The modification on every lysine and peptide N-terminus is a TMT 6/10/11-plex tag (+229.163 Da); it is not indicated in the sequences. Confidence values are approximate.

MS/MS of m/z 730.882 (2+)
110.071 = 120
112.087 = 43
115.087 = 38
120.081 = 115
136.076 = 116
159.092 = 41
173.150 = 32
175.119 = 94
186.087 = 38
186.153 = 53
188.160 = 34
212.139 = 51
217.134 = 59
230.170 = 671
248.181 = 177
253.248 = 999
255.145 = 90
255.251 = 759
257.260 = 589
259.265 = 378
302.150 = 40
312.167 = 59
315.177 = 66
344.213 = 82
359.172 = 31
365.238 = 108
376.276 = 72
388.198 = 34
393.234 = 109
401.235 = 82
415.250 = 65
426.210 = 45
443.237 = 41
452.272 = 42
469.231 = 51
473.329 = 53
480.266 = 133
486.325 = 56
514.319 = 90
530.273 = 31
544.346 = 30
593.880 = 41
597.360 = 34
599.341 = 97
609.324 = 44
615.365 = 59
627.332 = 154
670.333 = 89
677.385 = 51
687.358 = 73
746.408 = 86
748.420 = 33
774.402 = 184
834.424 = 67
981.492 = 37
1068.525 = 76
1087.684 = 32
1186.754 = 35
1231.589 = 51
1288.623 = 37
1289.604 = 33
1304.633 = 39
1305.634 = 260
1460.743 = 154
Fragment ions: 112.087 immonium R-NH3, 120.081 immonium F, 136.076 immonium Y, 175.119 y1, 230.170 whole tag, 255.145 y2-NH3, 302.150 internal PFG, 312.167 y3-NH3, 359.172 internal PFGG, 365.238 a1, 393.234 b1, 426.210 y5-NH3, 443.237 y5, 452.272 a2, 480.266 b2, 599.341 a3, 609.324 b3-H2O, 627.332 b3, 670.333 y7-NH3, 687.358 y7, 746.408 a4, 774.402 b4, 834.424 y8, 981.492 y9, 1068.525 y10, 1460.743 parent
ID: YSFFPFGGGPR (confidence 0.99)
Modified residues: only the fixed ones
Molecular formula: C69[13C]4H98N15[15N]O16
Calculated mass: 1459.7451 Da
Measured neutral mass: 1459.749 Da
Order taken from the database: P5-F6, G7-P10

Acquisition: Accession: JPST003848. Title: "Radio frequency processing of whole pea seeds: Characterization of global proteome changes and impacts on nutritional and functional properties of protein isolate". The sample was prepared from Lathyrus oleraceus subsp. oleraceus. Digestion of the proteins employed trypsin. The mass spectrometer used for acquisition was Q Exactive.